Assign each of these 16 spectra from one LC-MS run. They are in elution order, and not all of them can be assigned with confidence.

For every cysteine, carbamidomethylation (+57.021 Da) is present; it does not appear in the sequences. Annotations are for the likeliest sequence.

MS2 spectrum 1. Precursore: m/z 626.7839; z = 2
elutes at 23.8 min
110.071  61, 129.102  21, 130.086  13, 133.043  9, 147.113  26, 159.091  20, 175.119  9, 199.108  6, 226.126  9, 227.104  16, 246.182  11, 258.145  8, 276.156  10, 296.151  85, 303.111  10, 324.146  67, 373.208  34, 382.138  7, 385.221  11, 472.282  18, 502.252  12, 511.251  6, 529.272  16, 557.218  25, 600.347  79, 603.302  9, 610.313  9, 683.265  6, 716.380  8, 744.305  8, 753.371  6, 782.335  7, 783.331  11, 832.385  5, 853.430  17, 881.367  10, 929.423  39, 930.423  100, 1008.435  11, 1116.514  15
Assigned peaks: {"y(1)": 147.113, "y(2)": 276.156, "y(3)": 373.208, "y(8)": 929.423, "b(2)": 324.146, "y(1)-H2O": 129.102, "y(1)-NH3": 130.086, "y(2)-H2O": 258.145, "a(2)": 296.151, "internal-PE-CO": 199.108, "internal-PE": 227.104, "internal-PSEQD": 557.218, "immonium H": 110.071, "immonium W": 159.091}
Call: HWPSEQDPEK
ID confidence: near certain, 99%
Protein's organism: Homo sapiens | Observed mass: 1251.553 Da

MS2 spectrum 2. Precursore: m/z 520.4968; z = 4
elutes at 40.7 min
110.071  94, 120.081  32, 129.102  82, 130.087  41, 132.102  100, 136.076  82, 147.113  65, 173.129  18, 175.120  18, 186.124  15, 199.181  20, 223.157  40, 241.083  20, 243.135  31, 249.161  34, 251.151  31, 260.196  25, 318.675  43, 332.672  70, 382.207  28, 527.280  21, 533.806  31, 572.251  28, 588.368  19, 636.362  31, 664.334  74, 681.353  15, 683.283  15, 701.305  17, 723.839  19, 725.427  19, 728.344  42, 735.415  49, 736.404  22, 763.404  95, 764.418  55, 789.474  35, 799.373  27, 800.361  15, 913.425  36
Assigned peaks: {"y(1)": 132.102, "y(15)(2+)": 913.425, "b(4)": 527.280, "b(5)": 664.334, "b(5)(2+)": 332.672, "b(6)": 763.404, "b(6)(2+)": 382.207, "y(2)-H2O": 243.135, "internal-PACKD": 572.251, "immonium H": 110.071}
Call: RPCLHVPACKDPEEEEL
ID confidence: very likely, 90%
Protein's organism: Homo sapiens | Observed mass: 2077.958 Da

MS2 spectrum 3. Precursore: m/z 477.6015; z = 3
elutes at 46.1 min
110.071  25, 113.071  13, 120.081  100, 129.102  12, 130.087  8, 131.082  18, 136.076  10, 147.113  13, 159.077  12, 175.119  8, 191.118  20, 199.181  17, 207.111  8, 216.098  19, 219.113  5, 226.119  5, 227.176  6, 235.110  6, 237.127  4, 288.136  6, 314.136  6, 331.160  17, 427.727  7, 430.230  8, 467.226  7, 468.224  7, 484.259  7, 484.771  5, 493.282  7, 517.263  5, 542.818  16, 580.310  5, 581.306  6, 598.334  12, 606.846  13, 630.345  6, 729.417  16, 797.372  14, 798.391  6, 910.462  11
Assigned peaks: {"y(1)": 175.119, "y(8)(2+)": 493.282, "y(9)(2+)": 542.818, "y(10)(2+)": 606.846, "b(2)": 219.113, "y(8)-NH3(2+)": 484.771, "y(10)-NH3(2+)": 598.334, "a(2)": 191.118, "immonium F": 120.081}
Call: AFQVQQAVDLRR
ID confidence: very likely, 90%
Protein's organism: Homo sapiens | Observed mass: 1429.783 Da

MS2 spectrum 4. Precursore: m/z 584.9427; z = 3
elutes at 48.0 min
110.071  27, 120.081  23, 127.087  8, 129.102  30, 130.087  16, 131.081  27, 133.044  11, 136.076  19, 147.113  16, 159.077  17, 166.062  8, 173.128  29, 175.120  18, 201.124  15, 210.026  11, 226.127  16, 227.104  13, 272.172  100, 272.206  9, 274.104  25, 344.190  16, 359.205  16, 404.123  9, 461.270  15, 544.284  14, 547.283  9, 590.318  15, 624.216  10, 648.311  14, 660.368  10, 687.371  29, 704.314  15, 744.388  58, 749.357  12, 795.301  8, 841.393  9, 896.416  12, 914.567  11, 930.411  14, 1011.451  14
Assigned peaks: {"y(1)": 147.113, "y(5)": 461.270, "y(6)": 590.318, "y(7)": 687.371, "y(7)(2+)": 344.190, "y(8)": 744.388, "b(6)": 795.301, "y(1)-H2O": 129.102, "y(1)-NH3": 130.087, "internal-CQD": 404.123, "immonium C(cam)": 133.044, "immonium Y": 136.076}
Call: LCQDYDTIGPEGGSLK
ID confidence: very likely, 90%
Protein's organism: Homo sapiens | Observed mass: 1751.806 Da

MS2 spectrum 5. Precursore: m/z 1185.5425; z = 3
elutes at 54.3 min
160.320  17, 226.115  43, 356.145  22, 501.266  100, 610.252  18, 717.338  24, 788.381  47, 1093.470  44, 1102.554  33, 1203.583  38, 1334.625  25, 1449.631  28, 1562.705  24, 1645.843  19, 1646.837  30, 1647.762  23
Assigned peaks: {"y(5)": 501.266, "y(7)": 717.338, "y(8)": 788.381, "y(11)": 1102.554, "y(12)": 1203.583, "y(13)": 1334.625, "b(9)": 1093.470, "y(30)-NH3(2+)": 1647.762, "internal-PEE": 356.145}
Call: ENENIHNQNPEELCTSPTLMTSQVASEPGEAK
ID confidence: toss-up, 60%
Other contenders: other, toss-up, 40%
Observed mass: 3553.606 Da

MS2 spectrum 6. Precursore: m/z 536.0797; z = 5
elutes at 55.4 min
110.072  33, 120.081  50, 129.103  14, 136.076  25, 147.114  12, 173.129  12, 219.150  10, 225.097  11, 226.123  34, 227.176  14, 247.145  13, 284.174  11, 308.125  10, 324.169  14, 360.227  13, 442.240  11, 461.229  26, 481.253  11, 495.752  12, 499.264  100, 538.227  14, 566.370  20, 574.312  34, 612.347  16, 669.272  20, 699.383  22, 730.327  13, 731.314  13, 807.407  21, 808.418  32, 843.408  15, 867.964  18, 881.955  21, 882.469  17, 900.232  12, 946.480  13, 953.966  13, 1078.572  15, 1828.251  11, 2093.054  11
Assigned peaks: {"y(1)": 147.114, "y(2)": 284.174, "y(4)": 442.240, "y(5)": 499.264, "y(6)": 612.347, "y(7)": 699.383, "y(15)(3+)": 481.253, "b(2)": 225.097, "b(3)": 324.169, "b(4)": 461.229, "b(5)": 574.312, "b(16)(2+)": 808.418, "b(17)(2+)": 881.955, "y(1)-H2O": 129.103, "internal-LI": 227.176, "internal-GYS": 308.125, "immonium H": 110.072, "immonium F": 120.081, "immonium Y": 136.076}
Call: SHVHLIGYSLGAHVSGFAGSSIGGTHK
ID confidence: near certain, 99%
Protein's organism: Homo sapiens | Observed mass: 2675.362 Da

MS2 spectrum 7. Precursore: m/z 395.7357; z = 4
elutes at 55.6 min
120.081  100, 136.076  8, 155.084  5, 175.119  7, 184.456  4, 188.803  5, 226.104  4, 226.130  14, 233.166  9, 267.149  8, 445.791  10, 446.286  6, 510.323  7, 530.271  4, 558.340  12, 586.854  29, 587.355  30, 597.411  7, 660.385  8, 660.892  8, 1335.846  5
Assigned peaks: {"y(1)": 175.119, "y(5)": 597.411, "y(7)(2+)": 445.791, "y(9)(2+)": 558.340, "y(10)(2+)": 586.854, "y(11)(2+)": 660.385, "a(2)": 233.166, "immonium F": 120.081, "y(10)(2+)+i": 587.355, "y(11)(2+)+i": 660.892}
Call: LFFGPQHRPVILR
ID confidence: near certain, 99%
Protein's organism: Homo sapiens | Observed mass: 1578.914 Da

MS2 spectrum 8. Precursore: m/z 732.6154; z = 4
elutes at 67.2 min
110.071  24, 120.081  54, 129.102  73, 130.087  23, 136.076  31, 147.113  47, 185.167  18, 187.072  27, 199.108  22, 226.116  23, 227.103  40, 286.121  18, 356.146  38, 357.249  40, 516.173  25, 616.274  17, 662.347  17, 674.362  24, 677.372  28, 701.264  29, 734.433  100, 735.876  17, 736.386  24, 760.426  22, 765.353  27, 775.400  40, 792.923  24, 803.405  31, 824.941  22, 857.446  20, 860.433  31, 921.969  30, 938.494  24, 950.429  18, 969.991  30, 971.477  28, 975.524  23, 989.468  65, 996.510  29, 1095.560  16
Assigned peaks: {"y(1)": 147.113, "y(3)": 357.249, "y(12)(2+)": 735.876, "y(16)(2+)": 969.991, "b(6)": 674.362, "b(7)": 803.405, "b(8)": 860.433, "b(9)": 989.468, "y(1)-H2O": 129.102, "y(1)-NH3": 130.087, "internal-EPE": 356.146, "immonium F": 120.081}
Call: KLNFNGEGEPEELM(+15.99)VDNWRPAQPLK
ID confidence: very likely, 90%
Protein's organism: Homo sapiens | Observed mass: 2926.432 Da

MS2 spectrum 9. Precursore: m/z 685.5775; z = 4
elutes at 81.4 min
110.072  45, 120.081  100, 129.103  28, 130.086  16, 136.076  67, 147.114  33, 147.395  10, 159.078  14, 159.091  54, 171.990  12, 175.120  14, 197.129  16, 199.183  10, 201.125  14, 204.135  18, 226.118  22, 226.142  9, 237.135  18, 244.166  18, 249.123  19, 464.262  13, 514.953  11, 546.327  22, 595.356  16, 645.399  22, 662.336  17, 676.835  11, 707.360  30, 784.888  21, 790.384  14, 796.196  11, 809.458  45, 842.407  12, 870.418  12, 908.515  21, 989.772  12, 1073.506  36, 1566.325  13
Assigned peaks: {"y(1)": 147.114, "y(5)": 546.327, "y(6)": 645.399, "y(14)(2+)": 784.888, "y(15)(2+)": 842.407, "b(2)": 237.135, "b(4)": 464.262, "b(6)": 707.360, "b(7)": 870.418, "y(1)-H2O": 129.103, "y(1)-NH3": 130.086, "y(2)-NH3": 201.125, "immonium H": 110.072, "immonium Y": 136.076, "immonium W": 159.091}
Call: HVNLQDYWDPDHSSDVWVNTLAK
ID confidence: very likely, 90%
Protein's organism: Homo sapiens | Observed mass: 2738.281 Da

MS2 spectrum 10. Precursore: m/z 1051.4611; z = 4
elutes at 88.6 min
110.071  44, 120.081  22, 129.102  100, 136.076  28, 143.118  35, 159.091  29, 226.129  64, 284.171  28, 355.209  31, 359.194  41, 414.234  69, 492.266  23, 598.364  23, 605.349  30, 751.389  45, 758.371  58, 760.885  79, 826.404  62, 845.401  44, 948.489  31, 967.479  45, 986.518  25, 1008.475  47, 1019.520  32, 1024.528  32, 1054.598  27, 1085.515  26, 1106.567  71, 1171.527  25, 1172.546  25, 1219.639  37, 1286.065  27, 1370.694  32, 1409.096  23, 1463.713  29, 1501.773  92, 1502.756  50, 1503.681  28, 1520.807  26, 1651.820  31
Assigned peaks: {"y(7)": 758.371, "y(8)": 845.401, "y(9)": 1008.475, "y(10)": 1171.527, "b(4)": 359.194, "y(1)-H2O": 129.102, "a(2)": 143.118, "immonium F": 120.081, "immonium Y": 136.076, "immonium W": 159.091}
Call: GISTSAASPAVGTVGMDMDEDDDFSKWNFYYSPQSSPDK
ID confidence: toss-up, 60%
Other contenders: other, toss-up, 40%
Observed mass: 4201.815 Da

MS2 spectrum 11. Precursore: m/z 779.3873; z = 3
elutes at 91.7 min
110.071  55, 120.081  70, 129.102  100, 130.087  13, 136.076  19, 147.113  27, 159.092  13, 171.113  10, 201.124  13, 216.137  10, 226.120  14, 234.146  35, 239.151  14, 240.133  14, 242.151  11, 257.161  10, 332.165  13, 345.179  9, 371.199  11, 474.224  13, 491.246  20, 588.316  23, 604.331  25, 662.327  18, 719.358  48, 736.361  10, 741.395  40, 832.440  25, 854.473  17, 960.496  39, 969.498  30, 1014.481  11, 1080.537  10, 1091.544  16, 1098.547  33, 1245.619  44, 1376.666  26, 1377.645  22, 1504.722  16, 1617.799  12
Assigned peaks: {"y(1)": 147.113, "y(2)": 234.146, "y(4)": 491.246, "y(5)": 604.331, "y(6)": 741.395, "y(6)(2+)": 371.199, "y(7)": 854.473, "y(8)": 969.498, "y(9)": 1098.547, "y(10)": 1245.619, "y(11)": 1376.666, "y(12)": 1504.722, "y(13)": 1617.799, "b(2)": 257.161, "b(5)": 588.316, "b(6)": 719.358, "b(7)": 832.440, "b(8)": 960.496, "b(9)": 1091.544, "y(1)-H2O": 129.102, "y(1)-NH3": 130.087, "y(2)-H2O": 216.137, "y(3)-H2O": 345.179, "y(4)-NH3": 474.224, "y(9)-H2O": 1080.537, "b(2)-H2O": 239.151, "b(2)-NH3": 240.133, "b(2)-H2O(2+)": 120.081, "internal-SL": 201.124, "internal-LQ": 242.151, "internal-SLM": 332.165, "immonium H": 110.071}
Call: KQSLMMLQMFEDLHIQESK
ID confidence: near certain, 99%
Protein's organism: Homo sapiens | Observed mass: 2335.140 Da

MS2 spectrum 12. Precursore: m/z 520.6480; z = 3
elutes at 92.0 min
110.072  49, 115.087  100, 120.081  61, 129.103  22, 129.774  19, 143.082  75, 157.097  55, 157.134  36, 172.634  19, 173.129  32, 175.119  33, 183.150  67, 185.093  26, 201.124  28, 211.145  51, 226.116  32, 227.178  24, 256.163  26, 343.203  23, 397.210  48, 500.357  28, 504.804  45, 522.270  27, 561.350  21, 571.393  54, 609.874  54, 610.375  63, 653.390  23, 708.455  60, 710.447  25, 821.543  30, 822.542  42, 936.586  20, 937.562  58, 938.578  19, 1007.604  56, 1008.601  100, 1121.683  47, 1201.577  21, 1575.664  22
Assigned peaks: {"y(1)": 175.119, "y(4)": 500.357, "y(5)": 571.393, "y(6)": 708.455, "y(7)": 821.543, "y(9)": 1007.604, "b(2)": 143.082, "b(3)": 256.163, "b(4)": 343.203, "a(2)": 115.087, "internal-PLAD": 397.210, "immonium H": 110.072}
Call: AALSPLADLHALVLR
ID confidence: near certain, 99%
Protein's organism: Homo sapiens | Observed mass: 1558.922 Da

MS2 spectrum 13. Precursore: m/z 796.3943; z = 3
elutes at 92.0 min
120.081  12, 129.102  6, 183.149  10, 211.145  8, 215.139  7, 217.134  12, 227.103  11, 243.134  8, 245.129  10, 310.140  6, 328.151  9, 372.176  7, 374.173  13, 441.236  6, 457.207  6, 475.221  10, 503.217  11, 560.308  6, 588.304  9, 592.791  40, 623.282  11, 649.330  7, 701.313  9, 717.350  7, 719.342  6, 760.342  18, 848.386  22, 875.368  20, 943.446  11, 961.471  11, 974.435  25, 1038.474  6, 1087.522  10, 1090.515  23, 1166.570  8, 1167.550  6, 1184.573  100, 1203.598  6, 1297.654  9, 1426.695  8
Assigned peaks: {"y(5)": 623.282, "y(6)": 760.342, "y(7)": 875.368, "y(8)": 974.435, "y(9)": 1087.522, "y(10)": 1184.573, "y(10)(2+)": 592.791, "y(11)": 1297.654, "y(11)(2+)": 649.330, "y(12)": 1426.695, "b(2)": 245.129, "b(3)": 374.173, "b(4)": 475.221, "b(5)": 588.304, "b(6)": 719.342, "b(7)": 848.386, "b(8)": 961.471, "b(9)": 1090.515, "b(10)": 1203.598, "y(1)-H2O": 129.102, "y(10)-H2O": 1166.570, "y(10)-NH3": 1167.550, "b(4)-H2O": 457.207, "a(2)": 217.134, "a(5)": 560.308, "internal-IP-CO": 183.149, "internal-IP": 211.145, "internal-TL": 215.139, "internal-PE": 227.103, "internal-EI": 243.134, "internal-PET-H2O": 310.140, "internal-PET": 328.151, "internal-EIE": 372.176, "internal-PETL": 441.236, "internal-MEIE": 503.217, "internal-PETLME": 701.313, "immonium F": 120.081}
Call: FPETLMEIEIPIVDHSTCQK
ID confidence: very likely, 90%
Other contenders: PFETLMEIEIPIVDHSTCQK, long shot, 5%
Protein's organism: Homo sapiens | Observed mass: 2386.161 Da

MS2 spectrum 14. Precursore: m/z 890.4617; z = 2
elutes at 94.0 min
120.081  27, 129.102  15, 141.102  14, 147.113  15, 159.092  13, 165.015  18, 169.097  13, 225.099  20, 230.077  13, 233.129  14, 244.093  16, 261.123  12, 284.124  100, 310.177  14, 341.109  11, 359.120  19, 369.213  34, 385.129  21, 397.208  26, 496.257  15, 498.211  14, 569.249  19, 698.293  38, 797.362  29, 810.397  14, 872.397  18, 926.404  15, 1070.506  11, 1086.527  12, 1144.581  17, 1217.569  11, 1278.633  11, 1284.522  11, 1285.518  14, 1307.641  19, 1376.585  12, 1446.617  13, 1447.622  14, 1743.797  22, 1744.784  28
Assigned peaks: {"y(9)": 1144.581, "y(10)": 1307.641, "b(7)": 810.397, "immonium W": 159.092}
Call: VLPYYSSYYWIGIR
ID confidence: toss-up, 60%
Other contenders: other, toss-up, 40%
Observed mass: 1778.909 Da

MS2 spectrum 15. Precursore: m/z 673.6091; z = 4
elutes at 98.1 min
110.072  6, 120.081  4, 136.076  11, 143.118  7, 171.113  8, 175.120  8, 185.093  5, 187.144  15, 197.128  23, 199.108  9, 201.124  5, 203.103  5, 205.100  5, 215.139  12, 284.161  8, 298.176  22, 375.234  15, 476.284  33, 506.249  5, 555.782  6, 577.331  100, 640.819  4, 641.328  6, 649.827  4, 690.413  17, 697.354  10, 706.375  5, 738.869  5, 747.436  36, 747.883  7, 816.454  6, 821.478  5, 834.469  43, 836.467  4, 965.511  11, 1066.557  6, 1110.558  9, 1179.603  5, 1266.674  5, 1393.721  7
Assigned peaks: {"y(1)": 175.120, "y(3)": 375.234, "y(4)": 476.284, "y(5)": 577.331, "y(6)": 690.413, "y(7)": 747.436, "y(8)": 834.469, "y(9)": 965.511, "y(10)": 1066.557, "y(12)": 1266.674, "b(2)": 215.139, "y(8)-H2O": 816.454, "y(22)-H2O(2+)": 1179.603, "b(2)-H2O": 197.128, "b(3)-H2O": 298.176, "b(14)-H2O(2+)": 747.883, "a(2)": 187.144, "internal-GI-CO": 143.118, "internal-GI": 171.113, "internal-TT-H2O": 185.093, "internal-TP": 199.108, "internal-SL": 201.124, "internal-TT": 203.103, "immonium H": 110.072, "immonium Y": 136.076}
Call: LTTPTYGDLNHLVSLTMSGITTSLR
ID confidence: very likely, 90%
Protein's organism: Homo sapiens | Observed mass: 2690.407 Da

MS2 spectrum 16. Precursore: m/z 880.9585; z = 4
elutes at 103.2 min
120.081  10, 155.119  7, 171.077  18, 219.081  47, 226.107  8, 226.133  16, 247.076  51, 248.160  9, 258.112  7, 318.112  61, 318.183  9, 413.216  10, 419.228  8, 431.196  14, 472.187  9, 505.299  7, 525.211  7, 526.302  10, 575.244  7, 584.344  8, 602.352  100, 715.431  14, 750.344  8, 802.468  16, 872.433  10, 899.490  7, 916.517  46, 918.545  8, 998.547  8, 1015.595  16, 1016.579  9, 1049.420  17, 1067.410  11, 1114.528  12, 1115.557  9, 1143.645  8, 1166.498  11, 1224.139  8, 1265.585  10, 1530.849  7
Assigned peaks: {"y(2)": 248.160, "y(5)": 505.299, "y(6)": 602.352, "y(7)": 715.431, "y(8)": 802.468, "y(9)": 916.517, "y(10)": 1015.595, "y(11)": 1143.645, "b(2)": 247.076, "b(3)": 318.112, "b(4)": 431.196, "b(7)": 750.344, "y(6)-H2O": 584.344, "y(9)-NH3": 899.490, "y(10)-NH3": 998.547, "a(2)": 219.081, "internal-AFV": 318.183, "internal-TAFV": 419.228, "immonium F": 120.081}
Call: DMALTAFVLISLQEAKDICEEQVNSLPGSITK
ID confidence: very likely, 90%
Protein's organism: Homo sapiens | Observed mass: 3519.805 Da

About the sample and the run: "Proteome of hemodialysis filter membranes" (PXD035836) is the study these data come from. Species: Homo sapiens. Sample conditions: material: hemodialysis membrane eluate; clinical group: end stage renal disease; treatment: hemodialysis; extract: chaotropic buffer elution; time: day 5; method: Orbitrap Exploris 480 with FAIMS. The digest was prepared with trypsin. Fragmentation type: HCD.